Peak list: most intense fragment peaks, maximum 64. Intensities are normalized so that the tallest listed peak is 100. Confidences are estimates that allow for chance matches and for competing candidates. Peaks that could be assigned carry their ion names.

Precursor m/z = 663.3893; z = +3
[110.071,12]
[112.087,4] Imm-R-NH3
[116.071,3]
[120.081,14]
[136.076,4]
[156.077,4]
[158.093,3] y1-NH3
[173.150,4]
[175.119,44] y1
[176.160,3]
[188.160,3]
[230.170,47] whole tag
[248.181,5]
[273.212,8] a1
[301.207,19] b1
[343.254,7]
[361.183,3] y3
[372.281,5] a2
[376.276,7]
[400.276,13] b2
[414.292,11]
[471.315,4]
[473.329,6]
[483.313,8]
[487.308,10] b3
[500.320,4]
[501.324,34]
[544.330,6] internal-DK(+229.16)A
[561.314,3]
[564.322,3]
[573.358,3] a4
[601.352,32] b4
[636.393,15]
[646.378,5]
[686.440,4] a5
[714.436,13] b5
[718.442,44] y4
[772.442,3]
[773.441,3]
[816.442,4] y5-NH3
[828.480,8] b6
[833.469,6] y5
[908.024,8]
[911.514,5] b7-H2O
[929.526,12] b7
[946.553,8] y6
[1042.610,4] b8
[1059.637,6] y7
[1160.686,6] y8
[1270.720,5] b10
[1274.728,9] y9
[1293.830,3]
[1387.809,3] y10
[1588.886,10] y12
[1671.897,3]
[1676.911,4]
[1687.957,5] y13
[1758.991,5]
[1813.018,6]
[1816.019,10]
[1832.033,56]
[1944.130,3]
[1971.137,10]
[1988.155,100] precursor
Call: (+229.16)-AVSNINTLLDK(+229.16)ADR (almost certain)
Theoretical neutral mass: 1987.1468 Da; Neutral mass: 1987.146 Da; Order not fixed by the main ion series: A12-D13

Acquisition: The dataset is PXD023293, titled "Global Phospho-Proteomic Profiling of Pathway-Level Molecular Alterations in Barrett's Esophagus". Source species: Homo sapiens. Sample conditions: material: esophageal biopsy; multiplexed: Barrett's esophagus, paired adjacent normal and non-Barrett's control biopsies. The digestion used trypsin. The mass spectrometer was Q Exactive HF-X. The peak lists were processed by MaxQuant, which moves fragments of known charge to their 1+ m/z.